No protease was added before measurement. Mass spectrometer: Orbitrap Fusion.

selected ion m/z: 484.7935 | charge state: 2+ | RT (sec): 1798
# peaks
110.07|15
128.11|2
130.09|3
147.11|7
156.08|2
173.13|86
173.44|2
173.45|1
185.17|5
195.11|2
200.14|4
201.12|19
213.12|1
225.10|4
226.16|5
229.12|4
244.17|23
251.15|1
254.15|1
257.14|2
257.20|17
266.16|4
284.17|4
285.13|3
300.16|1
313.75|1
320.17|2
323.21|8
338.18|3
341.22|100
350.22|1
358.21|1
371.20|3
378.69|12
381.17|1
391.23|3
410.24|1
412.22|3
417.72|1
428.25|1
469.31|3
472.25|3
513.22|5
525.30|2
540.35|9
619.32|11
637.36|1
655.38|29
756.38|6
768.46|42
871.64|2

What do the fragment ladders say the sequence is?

Given a precursor m/z of 484.7935 and a charge of 2+, the neutral mass equals 967.572 Da.

y series, C-terminal residue first, counted from water plus a proton (19.018):
y1 147.11: +128.09 = K
y2 244.17: +97.06 = P
y3 341.22: +97.05 = P
y4 469.31: +128.09 = K
y5 540.35: +71.04 = A
y6 655.38: +115.03 = D
y7 768.46: +113.08 = L/I
The gap from the last y ion to the whole peptide (MH+) is 200.12, which corresponds to possibly L/I + S, or T + V

Partial sequence: (200.12 Da)LDAKPPK. Mass does not tell L from I, so L stands for either.

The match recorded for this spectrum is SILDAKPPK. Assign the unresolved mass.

Gap 200.12 -> SI (200.116)
Its calculated mass is 967.570 Da, and the precursor gives 967.572.

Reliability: confident, 99%
Fragment assignments: y3 (341.22), a2 (173.13), y7 (768.46), y6 (655.38), y2 (244.17), b2 (201.12), y5 (540.35), y3-18 (323.21), y1 (147.11), y2-18 (226.16), int AK (200.14), int LD (229.12), y4 (469.31), int DAKP (412.22), y1-17 (130.09), int PP (195.11), y6-18 (637.36), int LDA (300.16), int LDAK (428.25)